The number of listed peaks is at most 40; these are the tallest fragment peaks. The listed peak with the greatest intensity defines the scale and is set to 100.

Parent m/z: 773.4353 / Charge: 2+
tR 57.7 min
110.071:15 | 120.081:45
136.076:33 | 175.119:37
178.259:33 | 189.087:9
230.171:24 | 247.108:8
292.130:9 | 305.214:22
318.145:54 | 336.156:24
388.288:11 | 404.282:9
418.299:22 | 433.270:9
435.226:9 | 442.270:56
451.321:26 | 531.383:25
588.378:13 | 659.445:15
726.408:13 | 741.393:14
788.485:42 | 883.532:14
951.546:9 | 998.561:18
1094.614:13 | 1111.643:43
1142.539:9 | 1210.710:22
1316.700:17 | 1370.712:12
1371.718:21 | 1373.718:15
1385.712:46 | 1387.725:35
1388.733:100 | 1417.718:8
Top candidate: STFVLDEFK[TMTpro]R
ID confidence: near certain, 99%
Molecular formula: C65[13C]7H113N15[15N]2O20
Theoretical neutral mass: 1544.8523 Da
Matched intensity: 32%
Bond coverage: 6 of 9
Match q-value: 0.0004
Measured neutral mass: 1544.856 Da
Order taken from the database: S1-T2, E7-K9
What each peak is: F immonium at 120.081; y1 at 175.119; b2 at 189.087; cleaved tag at 305.214; b3-H2O at 318.145; b3 at 336.156; b4 at 435.226; y4 at 883.532; y5 at 998.561; y6-NH3 at 1094.614; y6 at 1111.643; y7 at 1210.710

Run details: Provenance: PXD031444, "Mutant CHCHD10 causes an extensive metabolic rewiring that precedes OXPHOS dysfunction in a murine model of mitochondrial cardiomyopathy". The analysed material came from Mus musculus. Recorded for this sample: material: heart. The peptides result from digestion with trypsin. Mass spectrometer: Orbitrap Fusion Lumos. Fragmentation method: HCD.